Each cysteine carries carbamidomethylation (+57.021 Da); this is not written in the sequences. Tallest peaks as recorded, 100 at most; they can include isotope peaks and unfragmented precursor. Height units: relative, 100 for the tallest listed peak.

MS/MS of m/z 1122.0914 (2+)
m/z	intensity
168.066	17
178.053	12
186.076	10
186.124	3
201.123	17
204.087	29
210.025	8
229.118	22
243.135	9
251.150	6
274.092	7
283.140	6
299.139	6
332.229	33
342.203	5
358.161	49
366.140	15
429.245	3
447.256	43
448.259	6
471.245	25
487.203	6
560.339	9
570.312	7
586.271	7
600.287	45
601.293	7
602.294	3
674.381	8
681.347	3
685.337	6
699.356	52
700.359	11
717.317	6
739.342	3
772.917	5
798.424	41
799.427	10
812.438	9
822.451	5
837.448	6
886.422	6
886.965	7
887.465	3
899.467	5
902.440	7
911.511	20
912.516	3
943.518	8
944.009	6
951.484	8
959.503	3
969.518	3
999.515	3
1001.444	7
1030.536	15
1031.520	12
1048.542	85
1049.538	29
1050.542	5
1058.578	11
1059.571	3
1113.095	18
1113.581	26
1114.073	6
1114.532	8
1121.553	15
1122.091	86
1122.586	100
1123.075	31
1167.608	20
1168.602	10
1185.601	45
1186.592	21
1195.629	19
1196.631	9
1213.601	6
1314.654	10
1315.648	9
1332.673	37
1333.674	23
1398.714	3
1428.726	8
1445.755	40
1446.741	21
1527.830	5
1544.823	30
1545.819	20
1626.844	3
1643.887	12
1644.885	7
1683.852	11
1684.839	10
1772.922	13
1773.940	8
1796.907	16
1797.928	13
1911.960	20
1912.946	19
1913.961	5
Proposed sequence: DLEIEVVLFHPNYNIN(+0.98)GKK
Reliability: 0.99
Other possibilities: none in contention
Molecular formula: C103H159N25O31; Monoisotopic mass: 2242.1634 Da; Bond coverage: 15 of 18; Protein match: Complement factor B (CFB, P00751); Taxon: Homo sapiens; Residues whose order the peaks leave open: D1-L2, G17-K19
Marked peaks: 332.229 = y(3) | 447.256 = y(4) | 560.339 = y(5) | 674.381 = y(6) | 837.448 = y(7) | 951.484 = y(8) | 1048.542 = y(9) | 1185.601 = y(10) | 1332.673 = y(11) | 1445.755 = y(12) | 1544.823 = y(13) | 772.917 = y(13)++ | 1643.887 = y(14) | 822.451 = y(14)++ | 1772.922 = y(15) | 886.965 = y(15)++ | 943.518 = y(16)++ | 229.118 = b(2) | 358.161 = b(3) | 471.245 = b(4) | 600.287 = b(5) | 699.356 = b(6) | 798.424 = b(7) | 911.511 = b(8) | 1058.578 = b(9) | 1195.629 = b(10) | 1683.852 = b(14) | 1796.907 = b(15) | 1911.960 = b(16) | 429.245 = y(4)-H2O | 1031.520 = y(9)-NH3 | 1428.726 = y(12)-NH3 | 1626.844 = y(14)-NH3 | 999.515 = y(17)-NH3++ | 681.347 = b(6)-H2O | 201.123 = a(2) | 1113.095 = precursor-H2O++ | 1113.581 = precursor-NH3++ | 1122.091 = precursor++ | 186.124 = int(GK) | 243.135 = int(LE) | 342.203 = int(IEV) | 602.294 = int(PNYNI) | 717.317 = int(PNYNIN(+0.98)) | 448.259 = y(4) 13C | 601.293 = b(5) 13C | 700.359 = b(6) 13C | 799.427 = b(7) 13C | 887.465 = y(15)++ 13C | 912.516 = b(8) 13C | 1049.538 = y(9) 13C | 1050.542 = y(9) 13C2 | 1114.073 = precursor-NH3++ 13C | 1122.586 = precursor++ 13C | 1196.631 = b(10) 13C | 1333.674 = y(11) 13C | 1545.819 = y(13) 13C | 1644.885 = y(14) 13C | 1773.940 = y(15) 13C

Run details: The origin of the sample is Homo sapiens. Proteins were cut into peptides with trypsin. The instrument used was Q Exactive HF.